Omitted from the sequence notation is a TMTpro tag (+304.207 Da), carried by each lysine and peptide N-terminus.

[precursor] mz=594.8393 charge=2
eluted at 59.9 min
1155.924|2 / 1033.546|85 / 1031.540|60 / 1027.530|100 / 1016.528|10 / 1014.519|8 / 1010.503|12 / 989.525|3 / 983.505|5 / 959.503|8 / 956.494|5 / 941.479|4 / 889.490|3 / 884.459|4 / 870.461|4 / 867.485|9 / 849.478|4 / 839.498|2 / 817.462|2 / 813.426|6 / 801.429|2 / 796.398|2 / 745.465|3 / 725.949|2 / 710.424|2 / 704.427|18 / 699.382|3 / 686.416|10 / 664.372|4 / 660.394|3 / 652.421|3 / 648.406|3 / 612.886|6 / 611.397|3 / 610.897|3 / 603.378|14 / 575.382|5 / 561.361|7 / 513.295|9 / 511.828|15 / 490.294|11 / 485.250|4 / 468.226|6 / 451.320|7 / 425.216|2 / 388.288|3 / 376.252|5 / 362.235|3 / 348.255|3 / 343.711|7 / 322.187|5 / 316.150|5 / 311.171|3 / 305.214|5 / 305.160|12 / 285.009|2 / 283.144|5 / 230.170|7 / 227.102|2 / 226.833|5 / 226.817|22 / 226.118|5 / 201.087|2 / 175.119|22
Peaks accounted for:
| m/z | ion |
|---|---|
| 175.119 | y_1+ +R |
| 322.187 | y_2+ +F |
| 485.250 | y_3+ +Y |
| 699.382 | y_5+ +LT |
| 813.426 | y_6+ +N |
| 376.252 | b_1+ +A |
| 490.294 | b_2+ +N |
| 603.378 | b_3+ +L |
| 704.427 | b_4+ +T |
| 867.485 | b_5+ +Y |
| 305.160 | y_2-NH3+ |
| 468.226 | y_3-NH3+ |
| 796.398 | y_6-NH3+ |
| 686.416 | b_4-H2O+ |
| 849.478 | b_5-H2O+ |
| 348.255 | a_1+ |
| 575.382 | a_3+ |
| 839.498 | a_5+ |
| 305.214 | intact tag |
Possible identities: {"ANLTYFR": 0.99}
Formula: C49[13C]7H86N12[15N]2O14; Theoretical neutral mass: 1187.6623 Da; Matched intensity: 24%; Bonds covered: 6 of 6; Protein: Uncharacterized protein (Bd0114, Q6MRH0); Location: 65-71; Measured neutral mass: 1187.664 Da

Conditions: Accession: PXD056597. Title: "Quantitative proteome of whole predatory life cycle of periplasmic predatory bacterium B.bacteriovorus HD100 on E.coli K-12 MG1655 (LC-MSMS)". The origin of the sample is Bdellovibrio bacteriovorus HD100. Recorded for this sample: strain: HD100 and K-12 MG1655; material: cell pellet; genotype: wild type; medium: Ca/HEPES buffer. The protease used was trypsin. The measurements were made on Orbitrap Fusion Lumos.